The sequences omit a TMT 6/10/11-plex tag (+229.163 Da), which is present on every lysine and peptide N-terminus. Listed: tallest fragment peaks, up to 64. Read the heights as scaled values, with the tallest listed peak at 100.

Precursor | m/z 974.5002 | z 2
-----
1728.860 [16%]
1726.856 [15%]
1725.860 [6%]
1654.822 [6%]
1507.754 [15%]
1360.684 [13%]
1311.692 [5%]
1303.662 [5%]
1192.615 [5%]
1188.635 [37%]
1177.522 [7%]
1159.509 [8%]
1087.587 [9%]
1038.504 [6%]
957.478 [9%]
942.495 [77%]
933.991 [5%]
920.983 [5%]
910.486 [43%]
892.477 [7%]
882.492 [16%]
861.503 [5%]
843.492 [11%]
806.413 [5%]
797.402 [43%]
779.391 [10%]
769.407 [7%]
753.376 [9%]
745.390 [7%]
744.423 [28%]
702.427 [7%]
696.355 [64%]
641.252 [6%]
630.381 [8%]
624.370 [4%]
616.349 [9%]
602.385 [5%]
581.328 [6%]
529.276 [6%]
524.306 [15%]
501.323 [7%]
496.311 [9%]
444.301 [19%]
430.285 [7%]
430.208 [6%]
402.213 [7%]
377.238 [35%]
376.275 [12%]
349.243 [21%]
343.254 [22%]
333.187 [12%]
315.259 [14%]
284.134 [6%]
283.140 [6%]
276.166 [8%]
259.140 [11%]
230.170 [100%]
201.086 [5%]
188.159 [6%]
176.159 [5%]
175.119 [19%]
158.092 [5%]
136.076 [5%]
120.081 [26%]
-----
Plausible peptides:
#1 FFGDTIPAGGFVSM[Oxidation]TR: confident, 99%
Modified residues: oxidation on M14; Formula: C86[13C]4H135N20[15N]O25S; Matched intensity: 68%; Cleavages seen: 9 of 15; Observed mass: 1946.986 Da; Order not fixed by the main ion series: P7-G10, F11-M14
Labelled peaks:
- 175.12: y1
- 276.17: y2
- 1038.50: y10
- 377.24: b1
- 524.31: b2
- 581.33: b3
- 696.36: b4
- 797.40: b5
- 910.49: b6
- 1192.62: b10
- 158.09: y1-NH3
- 259.14: y2-NH3
- 806.41: y8-CH4SO
- 1087.59: y11-CH4SO
- 1188.64: y12-CH4SO
- 1303.66: y13-CH4SO
- 1360.68: y14-CH4SO
- 1507.75: y15-CH4SO
- 779.39: b5-H2O
- 892.48: b6-H2O
- 1654.82: b14-H2O
- 349.24: a1
- 496.31: a2
- 769.41: a5
- 882.49: a6
- 942.50: precursor-CH4SO++
- 283.14: int. PAGG
- 430.21: int. PAGGF
- 529.28: int. PAGGFV
- 120.08: F immonium
- 230.17: whole tag

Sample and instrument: The sample was obtained from Drosophila melanogaster. Recorded for this sample: run type: fraction series; strain: w1118; material: thorax (skeletal muscle), male; mixed conditions: age 1 week and 8 weeks; fraction: 10. Proteins were digested with trypsin. Data were collected with HCD fragmentation on Orbitrap Fusion.